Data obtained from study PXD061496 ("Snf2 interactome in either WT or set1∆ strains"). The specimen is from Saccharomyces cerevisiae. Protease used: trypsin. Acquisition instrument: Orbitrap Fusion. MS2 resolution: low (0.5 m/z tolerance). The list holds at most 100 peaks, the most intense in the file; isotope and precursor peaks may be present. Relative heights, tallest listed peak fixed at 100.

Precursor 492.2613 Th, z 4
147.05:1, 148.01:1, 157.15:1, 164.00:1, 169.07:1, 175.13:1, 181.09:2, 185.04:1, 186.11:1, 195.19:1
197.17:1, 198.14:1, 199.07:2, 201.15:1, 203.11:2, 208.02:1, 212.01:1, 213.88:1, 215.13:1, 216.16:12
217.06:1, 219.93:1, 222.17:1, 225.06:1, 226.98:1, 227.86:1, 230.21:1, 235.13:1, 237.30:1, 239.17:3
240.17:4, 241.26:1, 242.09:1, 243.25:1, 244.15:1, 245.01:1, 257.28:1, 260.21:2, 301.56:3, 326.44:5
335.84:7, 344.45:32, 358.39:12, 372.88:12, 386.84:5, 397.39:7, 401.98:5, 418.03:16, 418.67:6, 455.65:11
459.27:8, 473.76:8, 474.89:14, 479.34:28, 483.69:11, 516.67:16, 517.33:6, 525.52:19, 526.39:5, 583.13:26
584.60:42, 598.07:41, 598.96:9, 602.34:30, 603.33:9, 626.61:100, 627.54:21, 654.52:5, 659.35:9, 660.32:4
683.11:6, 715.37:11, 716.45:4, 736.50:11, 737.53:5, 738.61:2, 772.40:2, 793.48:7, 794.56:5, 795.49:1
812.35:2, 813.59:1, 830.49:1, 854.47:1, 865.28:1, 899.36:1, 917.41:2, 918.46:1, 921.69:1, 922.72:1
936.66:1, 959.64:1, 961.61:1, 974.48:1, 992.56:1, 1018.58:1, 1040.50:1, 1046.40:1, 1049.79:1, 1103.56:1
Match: SQKEEISDQKPIEH(+57.02)IK
Chance of being right: 0.30
Not ruled out: SQKEEISDQK(+57.02)PIEHIK 0.20; SQKEEISDQKPIE(+57.02)HIK 0.15
Localization is not certain.
What each peak is for the leading candidate: {"199.07": "b2-NH3", "216.16": "b2", "260.21": "y2", "358.39": "b6++", "397.39": "y6++", "401.98": "b7++", "418.03": "y10+++", "455.65": "y11+++", "459.27": "b8++", "525.52": "y8++", "583.13": "y9++", "584.60": "y14+++", "602.34": "b5", "603.33": "b5 13C", "626.61": "y10++", "683.11": "y11++", "715.37": "b6", "716.45": "b6 13C", "793.48": "y6"}